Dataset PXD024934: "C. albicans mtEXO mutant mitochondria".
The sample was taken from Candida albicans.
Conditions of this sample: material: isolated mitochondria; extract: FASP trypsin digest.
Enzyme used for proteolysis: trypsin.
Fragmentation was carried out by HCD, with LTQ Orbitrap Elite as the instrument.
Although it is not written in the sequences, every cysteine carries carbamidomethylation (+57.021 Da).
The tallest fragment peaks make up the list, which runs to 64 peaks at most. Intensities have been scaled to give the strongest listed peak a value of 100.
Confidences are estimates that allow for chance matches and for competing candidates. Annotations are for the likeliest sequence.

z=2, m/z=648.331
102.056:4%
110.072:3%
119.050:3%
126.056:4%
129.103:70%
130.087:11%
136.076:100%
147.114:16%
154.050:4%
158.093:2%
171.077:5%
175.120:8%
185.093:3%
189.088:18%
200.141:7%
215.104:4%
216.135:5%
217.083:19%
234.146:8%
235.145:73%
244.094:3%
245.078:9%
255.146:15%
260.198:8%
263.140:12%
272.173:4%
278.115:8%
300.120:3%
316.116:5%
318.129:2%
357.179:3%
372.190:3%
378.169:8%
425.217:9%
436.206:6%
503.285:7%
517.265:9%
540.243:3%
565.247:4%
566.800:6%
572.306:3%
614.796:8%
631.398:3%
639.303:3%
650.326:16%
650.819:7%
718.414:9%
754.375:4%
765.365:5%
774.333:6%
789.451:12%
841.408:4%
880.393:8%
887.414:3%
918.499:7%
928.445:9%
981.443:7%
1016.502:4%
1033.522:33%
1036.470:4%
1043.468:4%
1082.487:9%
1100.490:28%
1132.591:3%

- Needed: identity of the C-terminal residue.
  Lysine (K).

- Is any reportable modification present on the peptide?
  No reportable modification.

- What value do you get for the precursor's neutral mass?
  1294.647 Da, where the mass equals 2 times (m/z − 1.00728).

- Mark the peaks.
  147.114,y1 +K
260.198,y2 +L
503.285,y4 +NE
718.414,y6 +SK
789.451,y7 +A
918.499,y8 +E
1033.522,y9 +D
517.265,y9 2+
1132.591,y10 +V
566.800,y10 2+
263.140,b2 +YV
378.169,b3 +D
1036.470,b9
129.103,y1-H2O
130.087,y1-NH3
1016.502,y9-NH3
235.145,a2
215.104,internal-VD
216.135,internal-SK
217.083,internal-DE-CO
244.094,internal-NE
245.078,internal-DE
316.116,internal-DEA
357.179,internal-NEL
372.190,internal-KNE
102.056,imm E
136.076,imm Y

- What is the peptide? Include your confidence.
  - YVDEASKNELK (high)

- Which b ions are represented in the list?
  b2, b3 and b9.